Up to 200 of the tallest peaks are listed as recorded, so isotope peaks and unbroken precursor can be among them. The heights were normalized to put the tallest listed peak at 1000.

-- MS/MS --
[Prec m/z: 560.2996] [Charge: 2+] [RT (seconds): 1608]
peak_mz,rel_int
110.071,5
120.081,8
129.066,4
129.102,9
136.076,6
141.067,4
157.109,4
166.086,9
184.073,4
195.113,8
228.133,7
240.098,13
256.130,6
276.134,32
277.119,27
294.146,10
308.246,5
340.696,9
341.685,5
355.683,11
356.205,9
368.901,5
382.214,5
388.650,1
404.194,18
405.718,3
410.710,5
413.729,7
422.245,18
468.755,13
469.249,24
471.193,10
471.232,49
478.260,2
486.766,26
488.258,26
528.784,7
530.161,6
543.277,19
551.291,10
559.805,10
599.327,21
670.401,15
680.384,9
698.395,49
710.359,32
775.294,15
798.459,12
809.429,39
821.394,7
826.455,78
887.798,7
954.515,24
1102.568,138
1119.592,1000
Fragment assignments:
  120.08 immonium F
  166.09 y1
  276.13 y2-H2O
  277.12 y2-NH3
  294.15 y2
  340.70 b6-H2O 2+
  356.21 b3
  404.19 y3-H2O
  413.73 b7 2+
  468.76 b8-H2O 2+
  469.25 b8-NH3 2+
  471.23 b4
  551.29 precursor-H2O 2+
  599.33 b5
  670.40 a6
  680.38 b6-H2O
  698.40 b6
  798.46 a7
  809.43 b7-NH3
  826.46 b7
  954.52 b8
  1119.59 precursor
Ranked matches:
1. RQADKVQQF (99%)
Monoisotopic mass: 1118.5833 Da
Explained intensity: 77%
Backbone bonds with an ion: 6 of 8
Source protein: Phosphorylase b kinase regulatory subunit beta (PHKB, Q93100)
Residues: 131-139
Protein's organism: Homo sapiens
Measured neutral mass: 1118.585 Da
Residues the ladder does not order: R1-A3

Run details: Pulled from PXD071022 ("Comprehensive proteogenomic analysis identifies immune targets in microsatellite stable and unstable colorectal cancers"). The analysed material came from Homo sapiens. The sample: material: primary tumor tissue (colon); clinical group: gastrointestinal stromal tumor; extract: HLA class I peptides (W6/32 immunoprecipitation). The peptides were analyzed without enzymatic digestion. Measured on Orbitrap Ascend.